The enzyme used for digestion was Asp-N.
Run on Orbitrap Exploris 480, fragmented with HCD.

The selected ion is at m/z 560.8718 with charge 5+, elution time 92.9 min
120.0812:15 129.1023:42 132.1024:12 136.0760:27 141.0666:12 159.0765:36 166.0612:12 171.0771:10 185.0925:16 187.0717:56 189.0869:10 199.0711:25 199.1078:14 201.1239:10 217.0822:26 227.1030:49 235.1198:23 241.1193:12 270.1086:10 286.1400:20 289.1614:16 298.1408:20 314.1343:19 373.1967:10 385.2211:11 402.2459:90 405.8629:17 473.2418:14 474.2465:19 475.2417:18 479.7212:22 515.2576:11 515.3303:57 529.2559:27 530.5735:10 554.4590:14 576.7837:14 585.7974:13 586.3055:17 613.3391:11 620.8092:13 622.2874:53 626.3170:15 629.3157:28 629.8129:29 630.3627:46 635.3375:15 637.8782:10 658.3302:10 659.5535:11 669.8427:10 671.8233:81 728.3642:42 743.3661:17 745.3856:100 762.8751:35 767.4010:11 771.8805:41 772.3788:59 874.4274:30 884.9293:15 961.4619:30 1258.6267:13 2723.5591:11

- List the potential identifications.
  DAVPHPRFYC[Carbamidomethyl]VLSPEASEDDLNRL - 99%

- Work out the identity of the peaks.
  120.0812 is imm F, 132.1024 is y1, 136.0760 is imm Y, 159.0765 is a2, 185.0925 is internal-SP, 187.0717 is b2, 189.0869 is internal-SE-CO, 199.0711 is internal-SE-H2O, 199.1078 is internal-PE-CO, 201.1239 is internal-LS, 217.0822 is internal-SE, 227.1030 is internal-PE, 235.1198 is internal-PH, 286.1400 is b3, 298.1408 is internal-PEA, 314.1343 is internal-SPE, 373.1967 is y6^2+, 385.2211 is y3-NH3, 402.2459 is y3, 515.3303 is y4, 622.2874 is b10^2+, 630.3627 is y5, 635.3375 is internal-PHPRF, 671.8233 is b11^2+, 728.3642 is b12^2+, 745.3856 is y6, 762.8751 is b13-H2O^2+, 771.8805 is b13^2+, 772.3788 is b13^2+ 13C, 874.4274 is y7, 884.9293 is b15^2+, 961.4619 is y8

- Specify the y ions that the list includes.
  y1, y3, y4, y5, y6, y7 and y8.

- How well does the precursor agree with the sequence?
  Calc. m/z 560.8730, error -2.1 ppm.

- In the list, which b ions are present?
  b2, b3, b10, b11, b12, b13 and b15.

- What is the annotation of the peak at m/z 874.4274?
  m/z: 874.4274 | Ion: y7 | Description: the last 7 residues (EDDLNRL), charge 1+